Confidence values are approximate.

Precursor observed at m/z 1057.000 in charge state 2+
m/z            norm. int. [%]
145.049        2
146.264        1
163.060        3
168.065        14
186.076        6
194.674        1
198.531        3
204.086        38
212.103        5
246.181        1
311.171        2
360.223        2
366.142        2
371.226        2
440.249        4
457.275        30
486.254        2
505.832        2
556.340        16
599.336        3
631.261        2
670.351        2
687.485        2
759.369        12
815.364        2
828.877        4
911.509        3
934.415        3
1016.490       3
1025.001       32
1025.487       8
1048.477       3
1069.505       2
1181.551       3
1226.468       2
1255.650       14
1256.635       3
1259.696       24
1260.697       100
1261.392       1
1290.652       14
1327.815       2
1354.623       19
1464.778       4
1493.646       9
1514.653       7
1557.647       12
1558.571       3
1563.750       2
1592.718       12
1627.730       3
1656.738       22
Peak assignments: precursor-CH4SO²⁺ = 1025.001; y(4) = 457.275; b(14) = 1656.738; y(12) = 1354.623; y(5) = 556.340; b(13) = 1557.647; b(6) = 759.369; y(13) = 1514.653; b(14)²⁺ = 828.877; y(4)-NH3 = 440.249; b(10) = 1181.551; y(14) = 1627.730; b(5) = 599.336; b(16)²⁺ = 934.415; precursor-NH3²⁺ = 1048.477; VPN internal = 311.171; b(4) = 486.254; y(9) = 1069.505; y(14)-CH4SO = 1563.750; b(3) = 371.226; y(3) = 360.223; y(2) = 246.181
Peptide: KLEDLC(cam)PSTHNM(ox)DVPNVK [90%]
Modified residues: carbamidomethylation on C6 and oxidation on M12
Calculated mass: 2111.9980 Da
Cleavages seen: 10 of 17
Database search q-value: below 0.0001
Source protein: Eukaryotic translation initiation factor 5A (SMACR_01714, A0A8S9A1U8)
Position in protein: 75-92

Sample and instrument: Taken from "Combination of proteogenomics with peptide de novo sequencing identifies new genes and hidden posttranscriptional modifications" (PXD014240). The sample is from Sordaria macrospora. Digestion enzyme: trypsin.